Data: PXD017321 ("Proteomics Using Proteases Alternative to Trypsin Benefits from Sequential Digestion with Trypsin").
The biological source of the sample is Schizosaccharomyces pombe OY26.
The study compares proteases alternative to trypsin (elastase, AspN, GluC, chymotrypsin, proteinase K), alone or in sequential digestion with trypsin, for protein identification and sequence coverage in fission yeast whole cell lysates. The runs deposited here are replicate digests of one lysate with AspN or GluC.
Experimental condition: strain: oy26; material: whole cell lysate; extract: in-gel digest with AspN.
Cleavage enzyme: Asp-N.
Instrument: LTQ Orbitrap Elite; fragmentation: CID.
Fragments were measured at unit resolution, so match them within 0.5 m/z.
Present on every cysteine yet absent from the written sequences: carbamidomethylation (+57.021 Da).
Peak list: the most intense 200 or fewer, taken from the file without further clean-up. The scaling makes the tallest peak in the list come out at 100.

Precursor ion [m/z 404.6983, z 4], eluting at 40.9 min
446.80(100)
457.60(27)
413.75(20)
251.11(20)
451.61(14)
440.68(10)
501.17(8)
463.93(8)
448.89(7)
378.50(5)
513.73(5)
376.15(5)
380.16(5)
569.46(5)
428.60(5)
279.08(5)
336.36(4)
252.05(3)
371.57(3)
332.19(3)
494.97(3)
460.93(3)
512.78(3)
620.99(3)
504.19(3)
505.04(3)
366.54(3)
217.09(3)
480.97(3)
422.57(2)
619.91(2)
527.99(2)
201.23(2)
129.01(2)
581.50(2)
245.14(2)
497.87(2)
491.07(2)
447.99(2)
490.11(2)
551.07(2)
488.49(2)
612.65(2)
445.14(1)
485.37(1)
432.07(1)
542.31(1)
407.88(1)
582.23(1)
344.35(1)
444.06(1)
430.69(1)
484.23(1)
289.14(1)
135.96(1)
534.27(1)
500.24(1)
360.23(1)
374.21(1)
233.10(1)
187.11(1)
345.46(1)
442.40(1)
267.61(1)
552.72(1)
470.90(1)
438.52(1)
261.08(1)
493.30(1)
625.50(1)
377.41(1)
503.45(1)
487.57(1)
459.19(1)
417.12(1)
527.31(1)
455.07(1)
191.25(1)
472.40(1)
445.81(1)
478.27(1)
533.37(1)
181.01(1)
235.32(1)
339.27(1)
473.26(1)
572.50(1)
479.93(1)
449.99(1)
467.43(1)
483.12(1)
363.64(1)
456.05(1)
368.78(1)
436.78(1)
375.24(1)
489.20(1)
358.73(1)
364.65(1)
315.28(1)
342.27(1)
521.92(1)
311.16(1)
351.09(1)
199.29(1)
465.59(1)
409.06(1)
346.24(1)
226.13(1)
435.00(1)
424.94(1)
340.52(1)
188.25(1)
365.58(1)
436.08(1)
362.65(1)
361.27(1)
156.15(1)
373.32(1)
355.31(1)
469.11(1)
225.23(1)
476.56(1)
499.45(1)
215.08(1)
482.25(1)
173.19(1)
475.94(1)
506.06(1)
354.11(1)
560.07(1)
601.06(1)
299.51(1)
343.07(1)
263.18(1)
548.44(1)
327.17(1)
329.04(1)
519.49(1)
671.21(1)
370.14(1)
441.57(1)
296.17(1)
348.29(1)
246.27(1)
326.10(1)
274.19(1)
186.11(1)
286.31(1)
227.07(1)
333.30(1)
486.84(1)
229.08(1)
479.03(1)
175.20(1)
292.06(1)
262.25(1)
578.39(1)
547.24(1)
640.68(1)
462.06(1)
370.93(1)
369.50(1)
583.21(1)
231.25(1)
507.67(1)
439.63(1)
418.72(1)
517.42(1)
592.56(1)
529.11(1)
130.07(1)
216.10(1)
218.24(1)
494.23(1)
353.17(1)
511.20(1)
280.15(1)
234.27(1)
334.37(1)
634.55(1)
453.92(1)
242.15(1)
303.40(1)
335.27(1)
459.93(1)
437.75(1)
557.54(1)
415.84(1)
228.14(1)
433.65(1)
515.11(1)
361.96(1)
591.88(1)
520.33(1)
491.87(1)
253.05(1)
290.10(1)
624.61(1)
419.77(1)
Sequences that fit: {"DYVTIKPKHCMSH": "99%"}
Chemical formula: C70H110N20O20S2; Precursor error: -0.4 ppm; Intensity explained: 43%; Cleavages seen: 6 of 12; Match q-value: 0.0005
Matched peaks:
251.11	a2
279.08	b2
413.75	y10³⁺
440.68	y11-H2O³⁺ or y7-NH3²⁺
446.80	y11³⁺
448.89	y7²⁺
501.17	y12³⁺
512.78	y8²⁺
569.46	y9²⁺
619.91	y10²⁺